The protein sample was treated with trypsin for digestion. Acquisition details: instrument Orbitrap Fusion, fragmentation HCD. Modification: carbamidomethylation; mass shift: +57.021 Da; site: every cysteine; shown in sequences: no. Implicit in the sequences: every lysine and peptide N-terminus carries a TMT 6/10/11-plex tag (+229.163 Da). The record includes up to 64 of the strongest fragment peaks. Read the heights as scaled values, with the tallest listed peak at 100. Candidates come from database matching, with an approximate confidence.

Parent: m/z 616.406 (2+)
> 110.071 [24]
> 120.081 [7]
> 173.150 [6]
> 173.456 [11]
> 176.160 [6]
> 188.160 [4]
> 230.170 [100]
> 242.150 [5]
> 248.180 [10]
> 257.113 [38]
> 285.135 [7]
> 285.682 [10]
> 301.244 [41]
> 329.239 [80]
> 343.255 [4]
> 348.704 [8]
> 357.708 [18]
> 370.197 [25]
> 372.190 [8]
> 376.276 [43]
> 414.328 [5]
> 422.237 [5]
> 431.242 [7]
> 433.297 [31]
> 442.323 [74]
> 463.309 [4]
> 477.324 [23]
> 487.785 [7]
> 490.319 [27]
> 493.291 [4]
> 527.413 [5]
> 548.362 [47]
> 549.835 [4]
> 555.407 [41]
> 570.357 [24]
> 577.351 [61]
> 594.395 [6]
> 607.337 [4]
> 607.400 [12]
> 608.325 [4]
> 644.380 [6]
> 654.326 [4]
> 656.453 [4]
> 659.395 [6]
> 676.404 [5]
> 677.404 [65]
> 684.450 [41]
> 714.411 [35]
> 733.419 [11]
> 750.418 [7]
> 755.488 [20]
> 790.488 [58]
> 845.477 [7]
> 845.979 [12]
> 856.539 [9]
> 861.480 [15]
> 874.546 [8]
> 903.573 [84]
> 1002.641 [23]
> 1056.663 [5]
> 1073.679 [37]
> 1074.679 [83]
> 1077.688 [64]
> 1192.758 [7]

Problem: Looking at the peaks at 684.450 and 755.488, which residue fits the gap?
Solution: The interval measures 71.038 and matches alanine (A), residue mass 71.037.

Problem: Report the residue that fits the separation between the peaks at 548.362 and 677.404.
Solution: A gap of 129.042 fits glutamate (E), residue mass 129.043.

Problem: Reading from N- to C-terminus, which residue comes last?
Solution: Lysine, written K.

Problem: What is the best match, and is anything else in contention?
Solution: {"VLIEATK": "very high, 99%"}

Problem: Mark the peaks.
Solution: 230.170 is tag ion, 301.244 is a1, 329.239 is b1, 376.276 is y1, 414.328 is a2, 442.323 is b2, 477.324 is y2, 527.413 is a3, 548.362 is y3, 555.407 is b3, 607.400 is precursor-H2O 2+, 656.453 is a4, 659.395 is y4-H2O, 677.404 is y4, 684.450 is b4, 755.488 is b5, 790.488 is y5, 856.539 is b6, 903.573 is y6

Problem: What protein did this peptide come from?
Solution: Armadillo repeat-containing protein 6 (ARMC6, Q6NXE6), residues 278 to 284.

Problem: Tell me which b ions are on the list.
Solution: b1, b2, b3, b4, b5 and b6.